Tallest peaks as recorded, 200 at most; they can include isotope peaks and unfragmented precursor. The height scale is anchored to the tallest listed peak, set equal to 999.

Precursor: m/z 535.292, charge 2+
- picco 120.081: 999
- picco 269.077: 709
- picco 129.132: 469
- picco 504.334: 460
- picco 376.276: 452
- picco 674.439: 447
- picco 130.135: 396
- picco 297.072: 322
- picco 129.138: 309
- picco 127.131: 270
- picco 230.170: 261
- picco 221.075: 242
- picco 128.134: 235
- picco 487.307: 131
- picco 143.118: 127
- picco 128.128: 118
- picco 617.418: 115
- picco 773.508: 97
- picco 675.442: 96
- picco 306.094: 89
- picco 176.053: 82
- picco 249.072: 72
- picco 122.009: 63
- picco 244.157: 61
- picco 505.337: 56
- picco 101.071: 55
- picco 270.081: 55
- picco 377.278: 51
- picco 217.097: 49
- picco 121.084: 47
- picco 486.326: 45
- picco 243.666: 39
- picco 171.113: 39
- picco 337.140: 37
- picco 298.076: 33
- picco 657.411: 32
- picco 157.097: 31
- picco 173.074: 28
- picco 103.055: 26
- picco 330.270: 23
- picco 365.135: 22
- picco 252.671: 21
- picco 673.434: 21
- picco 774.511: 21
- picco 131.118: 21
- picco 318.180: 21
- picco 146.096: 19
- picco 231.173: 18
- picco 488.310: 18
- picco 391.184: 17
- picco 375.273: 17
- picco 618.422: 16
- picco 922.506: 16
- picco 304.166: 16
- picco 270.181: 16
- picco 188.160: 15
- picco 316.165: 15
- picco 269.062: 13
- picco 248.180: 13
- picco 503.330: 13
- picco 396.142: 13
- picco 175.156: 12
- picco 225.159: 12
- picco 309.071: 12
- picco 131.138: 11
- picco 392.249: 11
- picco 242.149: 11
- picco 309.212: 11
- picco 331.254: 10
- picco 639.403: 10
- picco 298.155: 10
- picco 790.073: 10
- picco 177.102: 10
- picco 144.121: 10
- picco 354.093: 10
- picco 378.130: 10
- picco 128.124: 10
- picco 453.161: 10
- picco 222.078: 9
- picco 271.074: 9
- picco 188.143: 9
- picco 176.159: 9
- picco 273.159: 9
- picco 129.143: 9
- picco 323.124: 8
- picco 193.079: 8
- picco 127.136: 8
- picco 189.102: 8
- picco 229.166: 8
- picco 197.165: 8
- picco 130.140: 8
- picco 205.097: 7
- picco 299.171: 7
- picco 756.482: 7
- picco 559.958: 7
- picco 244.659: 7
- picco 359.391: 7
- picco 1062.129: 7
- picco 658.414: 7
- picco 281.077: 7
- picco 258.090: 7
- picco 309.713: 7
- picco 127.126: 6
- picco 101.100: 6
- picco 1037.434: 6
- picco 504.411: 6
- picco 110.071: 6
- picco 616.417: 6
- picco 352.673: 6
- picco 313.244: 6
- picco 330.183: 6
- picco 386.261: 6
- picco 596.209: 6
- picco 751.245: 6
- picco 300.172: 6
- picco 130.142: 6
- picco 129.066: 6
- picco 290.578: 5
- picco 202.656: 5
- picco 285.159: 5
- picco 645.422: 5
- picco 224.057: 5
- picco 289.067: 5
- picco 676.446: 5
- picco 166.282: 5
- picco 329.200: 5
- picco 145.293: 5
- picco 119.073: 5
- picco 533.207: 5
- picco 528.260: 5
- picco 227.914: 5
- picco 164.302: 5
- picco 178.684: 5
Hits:
* FC[+45.9877]VGLQK[+229.1629] 0.99
Chemical formula: C45[13C]4H81N10[15N]O11S2; Calculated monoisotopic mass: 1068.5663 Da; Share of listed intensity explained: 84%; Bonds covered: 6 of 6; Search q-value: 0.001; Protein: Creatine kinase M-type (CKM, P00563); Protein positions: 253-259; Protein's organism: Oryctolagus cuniculus; Observed mass: 1068.569 Da
Fragment assignments: 101.071 Q immonium; 120.081 F immonium; 121.084 F immonium 13C; 127.126 reporter; 127.131 reporter; 127.136 reporter; 128.124 reporter; 128.128 reporter; 128.134 reporter; 129.132 reporter; 129.138 reporter; 129.143 reporter; 130.135 reporter; 130.140 reporter; 130.142 reporter; 131.138 reporter; 143.118 internal GL-CO; 144.121 internal GL-CO 13C; 157.097 internal VG; 171.113 internal GL; 230.170 intact tag; 231.173 intact tag 13C; 242.149 internal LQ; 249.072 internal C[+45.9877]V; 269.077 a(2); 270.081 a(2) 13C; 270.181 internal VGL; 297.072 b(2); 298.076 b(2) 13C; 299.171 internal GLQ; 306.094 internal C[+45.9877]VG; 376.276 y(1); 377.278 y(1) 13C; 378.130 b(3)-H2O; 396.142 b(3); 453.161 b(4); 486.326 y(2)-H2O; 487.307 y(2)-NH3; 488.310 y(2)-NH3 13C; 504.334 y(2); 505.337 y(2) 13C; 617.418 y(3); 618.422 y(3) 13C; 657.411 y(4)-NH3; 658.414 y(4)-NH3 13C; 674.439 y(4); 675.442 y(4) 13C; 676.446 y(4) 13C2; 756.482 y(5)-NH3; 773.508 y(5); 774.511 y(5) 13C; 922.506 y(6)

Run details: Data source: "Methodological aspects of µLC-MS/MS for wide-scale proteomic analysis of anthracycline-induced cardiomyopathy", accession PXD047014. Source organism: Oryctolagus cuniculus. Sample details: strain: New Zealand White; material: left ventricular myocardium; tmt channels: daunorubicin-treated and saline control, 3 animals each. Peptides were generated by digestion with trypsin. The spectra come from Q Exactive, and fragmentation was by HCD.